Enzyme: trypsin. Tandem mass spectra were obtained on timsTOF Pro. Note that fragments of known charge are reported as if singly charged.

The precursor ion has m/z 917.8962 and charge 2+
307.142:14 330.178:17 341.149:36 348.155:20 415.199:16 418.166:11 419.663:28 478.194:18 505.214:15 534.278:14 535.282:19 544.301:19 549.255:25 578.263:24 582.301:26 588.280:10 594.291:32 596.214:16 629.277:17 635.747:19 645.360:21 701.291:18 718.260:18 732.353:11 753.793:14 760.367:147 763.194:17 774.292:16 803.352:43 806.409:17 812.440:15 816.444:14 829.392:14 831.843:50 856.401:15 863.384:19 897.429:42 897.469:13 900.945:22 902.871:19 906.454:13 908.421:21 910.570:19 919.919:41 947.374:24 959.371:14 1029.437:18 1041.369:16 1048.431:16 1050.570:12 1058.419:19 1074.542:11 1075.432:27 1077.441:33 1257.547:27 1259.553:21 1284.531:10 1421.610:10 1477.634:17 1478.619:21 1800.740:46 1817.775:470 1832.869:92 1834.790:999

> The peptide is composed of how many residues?
A total of 16 residues.

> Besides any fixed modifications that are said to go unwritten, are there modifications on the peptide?
Yes, it is modified: carbamidomethylation on C6 and carbamidomethylation on C15.

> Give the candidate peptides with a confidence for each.
QTQGYC[+57.0215]AEHPEGGIC[+57.0215]K [very high]

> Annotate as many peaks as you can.
307.142 = y2 | 330.178 = a3 | 341.149 = b3-NH3 | 415.199 = b4 | 534.278 = y5 | 549.255 = y10²⁺ | 578.263 = b5 | 629.277 = y11²⁺ | 760.367 = y7 | 803.352 = y14²⁺ | 897.429 = y8 | 1058.419 = b9-NH3 | 1075.432 = b9 | 1257.547 = y11 | 1284.531 = b11-NH3 | 1477.634 = y13 | 1834.790 = p

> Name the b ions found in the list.
b4, b5 and b9.